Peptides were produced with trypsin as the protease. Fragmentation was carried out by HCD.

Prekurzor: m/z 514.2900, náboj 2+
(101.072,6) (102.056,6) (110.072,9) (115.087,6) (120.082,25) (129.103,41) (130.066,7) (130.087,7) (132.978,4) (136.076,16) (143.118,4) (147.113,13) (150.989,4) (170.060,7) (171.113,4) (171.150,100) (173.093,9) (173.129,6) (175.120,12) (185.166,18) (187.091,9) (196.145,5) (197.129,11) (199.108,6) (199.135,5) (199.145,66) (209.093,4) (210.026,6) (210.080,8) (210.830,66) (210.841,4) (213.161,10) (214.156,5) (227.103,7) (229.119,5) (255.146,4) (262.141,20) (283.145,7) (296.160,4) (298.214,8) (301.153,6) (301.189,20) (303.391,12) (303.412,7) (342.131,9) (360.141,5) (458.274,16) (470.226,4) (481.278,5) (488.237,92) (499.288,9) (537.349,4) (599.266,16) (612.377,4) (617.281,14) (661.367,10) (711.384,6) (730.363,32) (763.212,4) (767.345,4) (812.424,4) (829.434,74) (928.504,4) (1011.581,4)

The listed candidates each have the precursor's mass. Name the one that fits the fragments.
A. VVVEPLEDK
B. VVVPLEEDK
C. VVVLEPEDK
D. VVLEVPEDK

Answer: C
Matched b and y ions: 7 for A, 7 for B, 9 for C and 6 for D.

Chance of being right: 99%
Annotated peaks:
  102.056 imm(E)
  129.103 y1-H2O
  130.087 y1-NH3
  147.113 y1
  171.150 a2
  185.166 int VL-CO
  199.108 int EP-CO
  199.145 b2
  209.093 int EP-H2O
  213.161 int VL
  227.103 int EP
  262.141 y2
  298.214 b3
  342.131 int PED
  470.226 y4-H2O
  488.237 y4
  599.266 y5-H2O
  617.281 y5
  730.363 y6
  829.434 y7
  928.504 y8